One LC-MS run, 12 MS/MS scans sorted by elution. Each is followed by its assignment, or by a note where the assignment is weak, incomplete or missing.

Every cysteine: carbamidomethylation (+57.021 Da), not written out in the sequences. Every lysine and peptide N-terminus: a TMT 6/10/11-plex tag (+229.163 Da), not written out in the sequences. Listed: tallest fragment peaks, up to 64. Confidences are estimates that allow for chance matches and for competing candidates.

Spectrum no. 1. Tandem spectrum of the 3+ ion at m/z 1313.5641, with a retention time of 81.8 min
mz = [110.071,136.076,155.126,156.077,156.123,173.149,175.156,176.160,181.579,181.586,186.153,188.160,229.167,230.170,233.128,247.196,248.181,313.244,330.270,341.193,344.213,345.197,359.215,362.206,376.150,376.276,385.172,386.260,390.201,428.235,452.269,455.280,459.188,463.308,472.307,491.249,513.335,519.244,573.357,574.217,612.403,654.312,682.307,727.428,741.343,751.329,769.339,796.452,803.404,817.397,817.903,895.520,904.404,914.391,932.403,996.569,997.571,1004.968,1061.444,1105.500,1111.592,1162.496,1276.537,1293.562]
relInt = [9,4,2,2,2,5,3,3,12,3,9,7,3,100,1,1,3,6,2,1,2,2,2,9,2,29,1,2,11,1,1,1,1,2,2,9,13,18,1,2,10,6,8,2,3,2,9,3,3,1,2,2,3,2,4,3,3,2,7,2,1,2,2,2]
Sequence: CEYSYETNKPYDTDT(ph)CYDTVS(ph)DVHK picked at isotope +1
How sure: long shot, 35%
Close rivals: CEYSYETNKPYDT(ph)DTCYDTVS(ph)DVHK picked at isotope +1 [long shot, 30%]; CEYSYETNKPYDTDTCY(ph)DTVS(ph)DVHK picked at isotope +1 [long shot, 25%]; CEYSYETNKPY(ph)DTDTCYDTVS(ph)DVHK picked at isotope +1 [long shot, 5%]
Observed mass: 3937.670 Da (M+1 peak)
Fragment matches, assuming the first: 110.071 (H immonium), 136.076 (Y immonium), 230.170 (whole tag), 362.206 (a1), 376.150 (internal PYD), 376.276 (y1), 390.201 (b1), 472.307 (internal NK), 491.249 (a2), 513.335 (y2), 519.244 (b2), 573.357 (internal TNK), 612.403 (y3), 654.312 (a3), 682.307 (b3), 727.428 (y4), 741.343 (a4), 751.329 (b4-18), 769.339 (b4), 796.452 (y5-98), 817.397 (b9(2+)), 817.903 (b9(2+) 13C), 895.520 (y6-98), 904.404 (a5), 914.391 (b5-18), 932.403 (b5), 996.569 (y7-98), 997.571 (y7-98 13C), 1004.968 (b12(2+)), 1061.444 (b6), 1111.592 (y8-98), 1162.496 (b7), 1276.537 (b8)

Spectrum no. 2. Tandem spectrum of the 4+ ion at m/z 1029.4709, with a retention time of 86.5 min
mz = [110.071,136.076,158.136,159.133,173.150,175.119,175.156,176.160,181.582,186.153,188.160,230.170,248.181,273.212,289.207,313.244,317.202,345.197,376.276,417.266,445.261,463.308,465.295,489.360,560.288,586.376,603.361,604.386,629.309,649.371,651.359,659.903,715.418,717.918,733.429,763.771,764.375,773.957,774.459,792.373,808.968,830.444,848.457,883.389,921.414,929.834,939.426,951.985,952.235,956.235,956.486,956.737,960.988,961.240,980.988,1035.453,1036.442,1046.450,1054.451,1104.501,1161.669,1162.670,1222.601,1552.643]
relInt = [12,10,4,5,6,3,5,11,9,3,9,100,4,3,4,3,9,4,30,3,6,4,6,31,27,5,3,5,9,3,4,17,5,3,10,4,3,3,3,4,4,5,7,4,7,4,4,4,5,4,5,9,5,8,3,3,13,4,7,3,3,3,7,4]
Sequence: SQDS(ph)YENHTYDKS(ph)NNS(ph)IDLKDEDIK
How sure: long shot, 20%
Close rivals: SQDS(ph)YENHT(ph)YDKSNNS(ph)IDLKDEDIK [long shot, 15%]; SQDS(ph)YENHT(ph)YDKS(ph)NNSIDLKDEDIK [long shot, 15%]; SQDS(ph)YENHTY(ph)DKS(ph)NNSIDLKDEDIK [long shot, 15%]
Observed mass: 4113.854 Da
Fragment matches, assuming the first: 110.071 (H immonium), 136.076 (Y immonium), 230.170 (whole tag), 289.207 (a1), 317.202 (b1), 376.276 (y1), 417.266 (a2), 445.261 (b2), 489.360 (y2), 560.288 (b3), 586.376 (y3-18), 603.361 (y6(2+)), 604.386 (y3), 629.309 (b4-98), 659.903 (y7(2+)), 715.418 (y4-18), 733.429 (y4), 773.957 (y9(2+)), 774.459 (y9(2+) 13C), 792.373 (b5-98), 830.444 (y5-18), 848.457 (y5), 921.414 (b6-98), 1035.453 (b7-98)

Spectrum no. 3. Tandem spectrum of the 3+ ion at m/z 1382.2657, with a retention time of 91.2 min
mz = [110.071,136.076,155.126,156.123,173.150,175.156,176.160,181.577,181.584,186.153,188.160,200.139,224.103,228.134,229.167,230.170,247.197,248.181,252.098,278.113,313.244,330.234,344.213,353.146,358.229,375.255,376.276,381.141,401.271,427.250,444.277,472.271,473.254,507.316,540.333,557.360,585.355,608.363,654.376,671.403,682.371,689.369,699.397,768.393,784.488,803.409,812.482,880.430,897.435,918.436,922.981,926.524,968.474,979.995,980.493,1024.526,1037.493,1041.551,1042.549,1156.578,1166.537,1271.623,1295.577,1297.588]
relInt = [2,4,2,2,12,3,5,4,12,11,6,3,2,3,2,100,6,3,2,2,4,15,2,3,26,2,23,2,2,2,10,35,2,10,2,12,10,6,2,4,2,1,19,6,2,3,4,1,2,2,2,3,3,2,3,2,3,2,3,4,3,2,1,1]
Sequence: QNINLNDDNTKDDAS(ph)NYNYEES(ph)AECTMK picked at isotope +1
How sure: toss-up, 45%
Close rivals: QNINLNDDNTKDDASNY(ph)NYEES(ph)AECTMK picked at isotope +1 [long shot, 30%]; QNINLNDDNTKDDASNYNY(ph)EES(ph)AECTMK picked at isotope +1 [long shot, 20%]
Observed mass: 4143.775 Da (M+1 peak)
Fragment matches, assuming the first: 136.076 (Y immonium), 200.139 (internal NI-28), 228.134 (internal NI), 230.170 (whole tag), 278.113 (internal NY), 330.234 (a1), 358.229 (b1), 376.276 (y1), 444.277 (a2), 472.271 (b2), 507.316 (y2), 557.360 (a3), 585.355 (b3), 608.363 (y3), 671.403 (a4), 682.371 (b4-17), 689.369 (internal TKDD), 699.397 (b4), 768.393 (y4), 784.488 (a5), 812.482 (b5), 897.435 (y5), 926.524 (b6), 968.474 (y6), 979.995 (b13(2+)), 980.493 (b13(2+) 13C), 1024.526 (b7-17), 1037.493 (y7-98), 1041.551 (b7), 1042.549 (b7 13C), 1156.578 (b8), 1166.537 (y8-98), 1295.577 (y9-98)

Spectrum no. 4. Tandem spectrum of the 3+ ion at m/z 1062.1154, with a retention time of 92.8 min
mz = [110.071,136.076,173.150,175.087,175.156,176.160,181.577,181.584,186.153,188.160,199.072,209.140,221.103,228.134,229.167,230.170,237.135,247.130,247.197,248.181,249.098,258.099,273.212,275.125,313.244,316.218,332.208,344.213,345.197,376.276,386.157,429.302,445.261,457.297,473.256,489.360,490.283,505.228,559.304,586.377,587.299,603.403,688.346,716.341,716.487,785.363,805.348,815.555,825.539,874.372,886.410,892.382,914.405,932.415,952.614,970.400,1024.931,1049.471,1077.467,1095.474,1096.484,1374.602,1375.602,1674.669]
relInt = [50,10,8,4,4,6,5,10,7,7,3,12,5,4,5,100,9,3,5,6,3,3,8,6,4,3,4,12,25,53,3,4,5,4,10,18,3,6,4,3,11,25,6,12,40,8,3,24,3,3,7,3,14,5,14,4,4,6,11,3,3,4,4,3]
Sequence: DQNES(ph)EYLS(ph)DDS(ph)DQHHVLNLK
How sure: toss-up, 55%
Close rivals: DQNESEY(ph)LS(ph)DDS(ph)DQHHVLNLK [long shot, 10%]
Observed mass: 3183.324 Da
Fragment matches, assuming the first: 110.071 (H immonium), 136.076 (Y immonium), 209.140 (internal HV-28), 228.134 (internal LN), 230.170 (whole tag), 237.135 (internal HV), 247.130 (internal HH-28), 275.125 (internal HH), 345.197 (b1), 376.276 (y1), 445.261 (a2), 473.256 (b2), 489.360 (y2), 559.304 (a3), 586.377 (y3-17), 587.299 (b3), 603.403 (y3), 688.346 (a4), 716.341 (b4), 716.487 (y4), 785.363 (b5-98), 815.555 (y5), 914.405 (b6-98), 952.614 (y6), 1077.467 (b7-98)

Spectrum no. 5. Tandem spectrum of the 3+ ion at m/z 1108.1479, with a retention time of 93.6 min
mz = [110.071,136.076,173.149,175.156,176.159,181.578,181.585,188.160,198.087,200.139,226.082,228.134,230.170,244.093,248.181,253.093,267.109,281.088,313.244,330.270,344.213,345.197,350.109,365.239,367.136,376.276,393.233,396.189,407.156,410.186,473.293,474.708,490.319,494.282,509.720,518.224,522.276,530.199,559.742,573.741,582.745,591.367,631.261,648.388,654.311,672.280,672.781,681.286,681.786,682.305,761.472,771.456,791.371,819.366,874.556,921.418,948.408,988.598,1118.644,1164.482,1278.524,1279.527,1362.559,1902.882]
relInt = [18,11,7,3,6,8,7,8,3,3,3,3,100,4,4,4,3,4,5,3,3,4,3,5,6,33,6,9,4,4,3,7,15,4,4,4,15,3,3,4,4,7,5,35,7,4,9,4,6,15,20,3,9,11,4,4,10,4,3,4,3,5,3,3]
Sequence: YECHESENT(ph)VSS(ph)NNYENIIGTNK picked at isotope +2
How sure: long shot, 35%
Close rivals: YECHESENT(ph)VS(ph)SNNYENIIGTNK picked at isotope +2 [long shot, 35%]; YECHESENT(ph)VSSNNY(ph)ENIIGTNK picked at isotope +2 [long shot, 20%]
Observed mass: 3321.422 Da (M+2 peak)
Fragment matches, assuming the first: 110.071 (H immonium), 136.076 (Y immonium), 200.139 (internal NI-28), 226.082 (internal EN-18), 228.134 (internal NI), 230.170 (whole tag), 244.093 (internal EN), 253.093 (internal T(ph)V-28), 267.109 (internal HE), 281.088 (internal T(ph)V), 365.239 (a1), 376.276 (y1), 393.233 (b1), 407.156 (internal NYE), 410.186 (b4(2+)), 473.293 (y2-17), 474.708 (b5(2+)), 490.319 (y2), 494.282 (a2), 518.224 (b6(2+)), 522.276 (b2), 573.741 (b7-18(2+)), 582.745 (b7(2+)), 591.367 (y3), 648.388 (y4), 654.311 (a3), 681.286 (b9-98(2+)), 681.786 (b9-98(2+) 13C), 682.305 (b3), 761.472 (y5), 791.371 (a4), 819.366 (b4), 874.556 (y6), 948.408 (b5), 988.598 (y7), 1164.482 (b7), 1278.524 (b8), 1279.527 (b8 13C)

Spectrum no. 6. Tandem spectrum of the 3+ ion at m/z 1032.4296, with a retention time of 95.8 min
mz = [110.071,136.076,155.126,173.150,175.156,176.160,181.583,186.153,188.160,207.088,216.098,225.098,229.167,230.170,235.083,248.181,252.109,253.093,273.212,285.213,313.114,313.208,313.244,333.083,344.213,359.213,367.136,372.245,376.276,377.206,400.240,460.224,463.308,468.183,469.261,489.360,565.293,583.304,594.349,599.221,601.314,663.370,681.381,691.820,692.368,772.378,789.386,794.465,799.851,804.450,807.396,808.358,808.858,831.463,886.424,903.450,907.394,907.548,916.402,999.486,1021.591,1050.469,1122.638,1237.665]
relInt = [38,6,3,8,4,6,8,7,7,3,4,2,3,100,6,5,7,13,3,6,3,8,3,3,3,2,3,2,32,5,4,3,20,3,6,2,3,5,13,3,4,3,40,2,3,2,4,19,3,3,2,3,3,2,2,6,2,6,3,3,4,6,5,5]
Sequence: M(ox)S(ph)S(ph)NHS(ph)IDSYNHDTNLISMSK
How sure: long shot, 15%
Close rivals: M(ox)S(ph)SNHS(ph)IDS(ph)YNHDTNLISMSK [long shot, 10%]; M(ox)S(ph)SNHS(ph)IDSY(ph)NHDTNLISMSK [long shot, 10%]; M(ox)SS(ph)NHS(ph)IDS(ph)YNHDTNLISMSK [long shot, 10%]
Observed mass: 3094.267 Da
Fragment matches, assuming the first: 110.071 (H immonium), 136.076 (Y immonium), 230.170 (whole tag), 367.136 (internal NHD), 376.276 (y1), 377.206 (b1), 463.308 (y2), 468.183 (internal NHDT), 594.349 (y3), 663.370 (y4-18), 681.381 (y4), 794.465 (y5), 907.548 (y6), 1021.591 (y7), 1122.638 (y8), 1237.665 (y9)

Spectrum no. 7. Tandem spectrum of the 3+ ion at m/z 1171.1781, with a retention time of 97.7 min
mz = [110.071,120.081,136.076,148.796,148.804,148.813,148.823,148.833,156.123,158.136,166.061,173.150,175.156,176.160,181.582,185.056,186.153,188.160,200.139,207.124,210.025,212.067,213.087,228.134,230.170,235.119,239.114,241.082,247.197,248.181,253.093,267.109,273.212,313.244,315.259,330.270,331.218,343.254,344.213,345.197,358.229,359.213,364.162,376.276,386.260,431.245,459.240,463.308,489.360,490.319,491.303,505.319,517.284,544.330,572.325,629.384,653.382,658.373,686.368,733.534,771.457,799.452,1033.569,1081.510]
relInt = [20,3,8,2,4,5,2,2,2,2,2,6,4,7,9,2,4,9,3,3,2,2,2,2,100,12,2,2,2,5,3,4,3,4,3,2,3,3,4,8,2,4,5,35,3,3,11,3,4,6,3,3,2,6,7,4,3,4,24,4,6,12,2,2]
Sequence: DNINIPHEIS(ph)NS(ph)NSS(ph)S(ph)YNNEKK
How sure: long shot, 5%
Close rivals: DNINIPHEIS(ph)NSNS(ph)S(ph)S(ph)YNNEKK [long shot, 5%]; DNINIPHEIS(ph)NSNSS(ph)S(ph)Y(ph)NNEKK [long shot, 5%]; DNINIPHEISNS(ph)NSS(ph)S(ph)Y(ph)NNEKK [long shot, 5%]
Observed mass: 3510.512 Da
Fragment matches, assuming the first: 110.071 (H immonium), 136.076 (Y immonium), 230.170 (whole tag), 345.197 (b1), 364.162 (internal PHE), 376.276 (y1), 431.245 (a2), 459.240 (b2), 517.284 (b7(2+)), 544.330 (a3), 572.325 (b3), 658.373 (a4), 686.368 (b4), 733.534 (y2), 771.457 (a5), 799.452 (b5), 1033.569 (b7)

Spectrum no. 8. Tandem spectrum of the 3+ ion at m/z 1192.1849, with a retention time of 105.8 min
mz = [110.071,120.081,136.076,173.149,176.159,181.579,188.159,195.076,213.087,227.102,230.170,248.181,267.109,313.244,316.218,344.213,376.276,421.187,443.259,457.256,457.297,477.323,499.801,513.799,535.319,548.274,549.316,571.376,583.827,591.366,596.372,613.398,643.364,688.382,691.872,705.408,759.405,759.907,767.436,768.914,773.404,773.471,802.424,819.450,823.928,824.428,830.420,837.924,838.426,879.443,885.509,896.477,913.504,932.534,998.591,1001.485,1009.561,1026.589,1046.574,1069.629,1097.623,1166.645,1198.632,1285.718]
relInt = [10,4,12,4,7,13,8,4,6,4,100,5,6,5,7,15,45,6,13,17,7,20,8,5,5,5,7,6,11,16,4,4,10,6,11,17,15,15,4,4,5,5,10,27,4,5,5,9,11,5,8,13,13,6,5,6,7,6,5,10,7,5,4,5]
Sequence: NLRNGELAS(ph)FSY(ph)EM(ox)ENTS(ph)NINNNTK
How sure: long shot, 25%
Close rivals: NLRNGELAS(ph)FS(ph)YEM(ox)ENTS(ph)NINNNTK [long shot, 20%]; NLRNGELAS(ph)FS(ph)Y(ph)EM(ox)ENTSNINNNTK [long shot, 15%]; NLRNGELAS(ph)FSYEM(ox)ENT(ph)S(ph)NINNNTK [long shot, 10%]
Observed mass: 3573.533 Da
Fragment matches, assuming the first: 120.081 (F immonium), 136.076 (Y immonium), 230.170 (whole tag), 316.218 (a1), 344.213 (b1), 376.276 (y1), 457.256 (b6(2+)), 457.297 (b2), 477.323 (y2), 513.799 (b7(2+)), 549.316 (b8(2+)), 583.827 (b9-98(2+)), 591.366 (y3), 596.372 (b3-17), 613.398 (b3), 688.382 (y4-17), 705.408 (y4), 767.436 (b5-17), 802.424 (y5-17), 819.450 (y5), 885.509 (a6), 896.477 (b6-17), 913.504 (b6), 932.534 (y6), 998.591 (a7), 1009.561 (b7-17), 1026.589 (b7), 1046.574 (y7), 1069.629 (a8), 1097.623 (b8), 1166.645 (b9-98)

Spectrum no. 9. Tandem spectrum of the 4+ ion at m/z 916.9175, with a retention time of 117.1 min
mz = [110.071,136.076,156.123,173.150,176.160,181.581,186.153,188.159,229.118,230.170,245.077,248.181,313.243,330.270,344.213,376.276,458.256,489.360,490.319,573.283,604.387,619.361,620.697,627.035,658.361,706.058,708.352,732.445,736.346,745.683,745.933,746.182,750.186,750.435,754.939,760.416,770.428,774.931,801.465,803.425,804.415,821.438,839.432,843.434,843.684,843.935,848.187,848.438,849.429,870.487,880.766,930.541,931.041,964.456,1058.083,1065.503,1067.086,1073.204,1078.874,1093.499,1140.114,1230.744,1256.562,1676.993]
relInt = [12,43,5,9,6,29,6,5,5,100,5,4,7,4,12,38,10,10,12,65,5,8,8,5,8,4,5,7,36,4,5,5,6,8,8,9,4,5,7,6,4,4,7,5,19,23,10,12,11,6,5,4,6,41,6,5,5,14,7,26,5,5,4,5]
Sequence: NNDYLDEYASDS(ph)EFLKRS(ph)S(ph)LENK
How sure: long shot, 35%
Close rivals: NNDYLDEYAS(ph)DSEFLKRS(ph)S(ph)LENK [long shot, 25%]; NNDYLDEYAS(ph)DS(ph)EFLKRSS(ph)LENK [long shot, 20%]; NNDYLDEYAS(ph)DS(ph)EFLKRS(ph)SLENK [long shot, 10%]
Observed mass: 3663.641 Da
Fragment matches, assuming the first: 136.076 (Y immonium), 229.118 (internal LD), 230.170 (whole tag), 245.077 (internal DE), 344.213 (b1), 376.276 (y1), 458.256 (b2), 490.319 (y2), 573.283 (b3), 619.361 (y3), 708.352 (a4), 732.445 (y4), 736.346 (b4), 801.465 (y5-98), 821.438 (a5), 849.429 (b5), 964.456 (b6), 1065.503 (a7), 1093.499 (b7), 1256.562 (b8)

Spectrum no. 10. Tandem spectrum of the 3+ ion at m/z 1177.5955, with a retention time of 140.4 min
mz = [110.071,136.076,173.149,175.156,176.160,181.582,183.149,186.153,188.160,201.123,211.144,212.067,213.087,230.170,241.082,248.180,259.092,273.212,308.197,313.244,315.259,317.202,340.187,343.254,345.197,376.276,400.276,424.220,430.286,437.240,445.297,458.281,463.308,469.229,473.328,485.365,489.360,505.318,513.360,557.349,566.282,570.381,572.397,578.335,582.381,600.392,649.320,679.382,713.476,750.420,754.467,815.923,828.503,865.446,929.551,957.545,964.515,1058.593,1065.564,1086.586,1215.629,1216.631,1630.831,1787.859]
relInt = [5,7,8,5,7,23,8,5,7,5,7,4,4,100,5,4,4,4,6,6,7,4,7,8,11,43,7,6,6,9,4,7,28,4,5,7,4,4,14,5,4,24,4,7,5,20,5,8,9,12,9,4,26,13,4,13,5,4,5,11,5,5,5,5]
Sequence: LGLSIDEEENNDIDLPPLEETVDATDSK picked at isotope +1
How sure: very likely, 90%
Close rivals: LGLSIDEEENN(deam)DIDLPPLEETVDATDSK [long shot, 5%]
Modified residues: only the fixed ones
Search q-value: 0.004
Observed mass: 3529.765 Da (M+1 peak)
Fragment matches, assuming the first: 183.149 (internal LP-28), 201.123 (internal LS), 211.144 (internal LP), 230.170 (whole tag), 241.082 (internal EE-18), 259.092 (internal EE), 308.197 (internal LPP), 315.259 (a1), 340.187 (internal PLE), 343.254 (b1), 376.276 (y1), 400.276 (b2), 424.220 (y6-18(2+)), 437.240 (internal PPLE), 445.297 (y2-18), 463.308 (y2), 469.229 (internal PLEE), 485.365 (a3), 513.360 (b3), 566.282 (internal PPLEE), 572.397 (a4), 578.335 (y3), 582.381 (b4-18), 600.392 (b4), 679.382 (y4), 713.476 (b5), 750.420 (y5), 815.923 (y13(2+)), 828.503 (b6), 865.446 (y6), 929.551 (a7), 957.545 (b7), 964.515 (y7), 1058.593 (a8), 1065.564 (y8), 1086.586 (b8), 1215.629 (b9), 1216.631 (b9 13C), 1630.831 (y13)

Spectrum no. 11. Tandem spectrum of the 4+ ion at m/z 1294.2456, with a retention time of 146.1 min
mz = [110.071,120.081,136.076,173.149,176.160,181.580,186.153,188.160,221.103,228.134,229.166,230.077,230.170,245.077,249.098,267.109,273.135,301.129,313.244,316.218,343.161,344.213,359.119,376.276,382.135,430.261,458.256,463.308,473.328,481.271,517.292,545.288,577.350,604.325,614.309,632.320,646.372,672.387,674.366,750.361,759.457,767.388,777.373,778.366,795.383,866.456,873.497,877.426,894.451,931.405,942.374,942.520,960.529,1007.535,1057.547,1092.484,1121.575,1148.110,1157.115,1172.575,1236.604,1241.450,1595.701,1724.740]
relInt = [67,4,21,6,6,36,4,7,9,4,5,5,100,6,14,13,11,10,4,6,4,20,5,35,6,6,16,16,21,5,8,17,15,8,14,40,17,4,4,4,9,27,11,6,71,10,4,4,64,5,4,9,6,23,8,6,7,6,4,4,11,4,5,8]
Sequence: NNSSYVINDEDDEHY(ph)IS(ph)Y(ph)DDMFRNYDSDDDSNIS(ph)NSK
How sure: likely, 65%
Close rivals: NNSSYVINDEDDEHY(ph)IS(ph)YDDMFRNYDSDDDS(ph)NIS(ph)NSK [long shot, 10%]; NNSSYVINDEDDEHYIS(ph)Y(ph)DDMFRNYDSDDDS(ph)NIS(ph)NSK [long shot, 10%]; NNSSYVINDEDDEHY(ph)ISY(ph)DDMFRNYDSDDDS(ph)NIS(ph)NSK [long shot, 5%]
Observed mass: 5172.953 Da
Fragment matches, assuming the first: 110.071 (H immonium), 120.081 (F immonium), 136.076 (Y immonium), 228.134 (internal IN), 230.077 (internal ND), 230.170 (whole tag), 245.077 (internal DE), 249.098 (internal EH-18), 267.109 (internal EH), 316.218 (a1), 343.161 (internal IND), 344.213 (b1), 359.119 (internal NDE), 376.276 (y1), 382.135 (internal DEH), 430.261 (a2), 458.256 (b2), 463.308 (y2), 517.292 (a3), 545.288 (b3), 577.350 (y3), 604.325 (a4), 614.309 (b4-18), 632.320 (b4), 646.372 (y4-98), 759.457 (y5-98), 767.388 (a5), 777.373 (b5-18), 795.383 (b5), 866.456 (a6), 873.497 (y6-98), 877.426 (b6-17), 894.451 (b6), 931.405 (b14(2+)), 960.529 (y7-98), 1007.535 (b7), 1121.575 (b8), 1236.604 (b9), 1595.701 (b12), 1724.740 (b13)

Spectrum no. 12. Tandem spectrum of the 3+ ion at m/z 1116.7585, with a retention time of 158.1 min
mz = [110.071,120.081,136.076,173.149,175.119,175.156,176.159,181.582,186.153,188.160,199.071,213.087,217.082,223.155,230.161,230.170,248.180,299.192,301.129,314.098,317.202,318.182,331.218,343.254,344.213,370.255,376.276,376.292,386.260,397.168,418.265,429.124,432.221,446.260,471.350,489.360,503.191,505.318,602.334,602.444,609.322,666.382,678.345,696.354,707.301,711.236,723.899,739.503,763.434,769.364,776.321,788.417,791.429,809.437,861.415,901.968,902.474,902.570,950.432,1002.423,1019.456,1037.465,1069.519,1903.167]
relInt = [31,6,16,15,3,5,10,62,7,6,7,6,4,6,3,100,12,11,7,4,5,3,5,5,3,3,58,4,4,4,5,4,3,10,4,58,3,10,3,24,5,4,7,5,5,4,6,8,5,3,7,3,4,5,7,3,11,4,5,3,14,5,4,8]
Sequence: S(ph)FYSIY(ph)DDT(ph)DEDEDS(ph)DYHILK
How sure: likely, 70%
Close rivals: S(ph)FYS(ph)IY(ph)DDT(ph)DEDEDSDYHILK [long shot, 10%]; S(ph)FYS(ph)IY(ph)DDTDEDEDS(ph)DYHILK [long shot, 5%]
Observed mass: 3347.254 Da
Fragment matches, assuming the first: 110.071 (H immonium), 120.081 (F immonium), 136.076 (Y immonium), 230.170 (whole tag), 370.255 (y4(2+)), 376.276 (y1), 397.168 (b1), 446.260 (b2-98), 471.350 (y2-18), 489.360 (y2), 602.444 (y3), 609.322 (b3-98), 696.354 (b4-98), 707.301 (b3), 739.503 (y4), 776.321 (b4-18), 809.437 (b5-98), 902.570 (y5)

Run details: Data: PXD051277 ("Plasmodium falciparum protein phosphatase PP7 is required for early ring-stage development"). This one is from Plasmodium falciparum 3D7. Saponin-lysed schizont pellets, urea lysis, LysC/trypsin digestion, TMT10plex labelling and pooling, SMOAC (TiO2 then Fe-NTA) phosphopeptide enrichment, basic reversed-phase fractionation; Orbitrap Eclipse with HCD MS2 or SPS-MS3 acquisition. Recorded for this sample: strain: 3D7 DiCre PP7-HA:loxP; material: schizonts (saponin-lysed parasite pellet); medium: RPMI 1640 with Albumax II in human erythrocytes; extract: SMOAC phosphopeptide enrichment, basic reversed-phase fractionation; tmt channels: vehicle (DMSO) vs rapamycin-induced PP7 disruption, 5 each; fraction: fraction 4. Digestion was done with trypsin. Recorded with HCD fragmentation (instrument: Orbitrap Eclipse).